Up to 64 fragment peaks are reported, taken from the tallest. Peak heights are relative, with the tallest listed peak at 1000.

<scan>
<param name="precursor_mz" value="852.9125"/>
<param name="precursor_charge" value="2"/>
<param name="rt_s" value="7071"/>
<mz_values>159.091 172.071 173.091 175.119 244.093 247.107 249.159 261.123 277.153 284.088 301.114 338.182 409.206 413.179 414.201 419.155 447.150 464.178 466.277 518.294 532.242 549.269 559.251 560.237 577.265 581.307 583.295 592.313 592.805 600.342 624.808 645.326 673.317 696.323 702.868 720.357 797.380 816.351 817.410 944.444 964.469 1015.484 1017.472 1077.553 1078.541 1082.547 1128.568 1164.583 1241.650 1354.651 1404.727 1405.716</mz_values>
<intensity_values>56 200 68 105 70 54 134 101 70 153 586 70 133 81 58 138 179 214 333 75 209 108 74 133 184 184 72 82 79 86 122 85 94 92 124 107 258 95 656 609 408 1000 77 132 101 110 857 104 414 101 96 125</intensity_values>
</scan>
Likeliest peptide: GNEYLLAFTDDYRK
Match probability: 99%
Not ruled out: -
Modified residues: none
Elemental formula: C77H113N19O25
Bonds covered: 10 of 13
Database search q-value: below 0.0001
Protein match: Uncharacterized protein (aq_492, O66782)
Species: Aquifex aeolicus
Observed mass: 1703.810 Da
What each peak is: 172.071 [b2], 244.093 [int NE], 249.159 [int YL-28], 277.153 [int YL], 284.088 [b3-17], 301.114 [b3], 447.150 [b4-17], 464.178 [b4], 466.277 [y3], 549.269 [a5], 559.251 [b5-18], 560.237 [b5-17], 577.265 [b5], 581.307 [y4], 673.317 [b6-17], 696.323 [y5], 702.868 [y11^2], 797.380 [y6], 944.444 [y7], 1015.484 [y8], 1128.568 [y9], 1241.650 [y10], 1404.727 [y11]

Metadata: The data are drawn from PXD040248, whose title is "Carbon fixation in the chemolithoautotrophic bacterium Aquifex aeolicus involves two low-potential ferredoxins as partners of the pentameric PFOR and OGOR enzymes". Biological source: Aquifex aeolicus. The sample: strain: VF5; material: cells; medium: SME mineral medium with thiosulfate under H2/CO2; time: late exponential phase; extract: total protein extract (5% SDS), S-Trap digestion. Enzyme used for proteolysis: trypsin. Fragmentation: HCD; instrument: Q Exactive.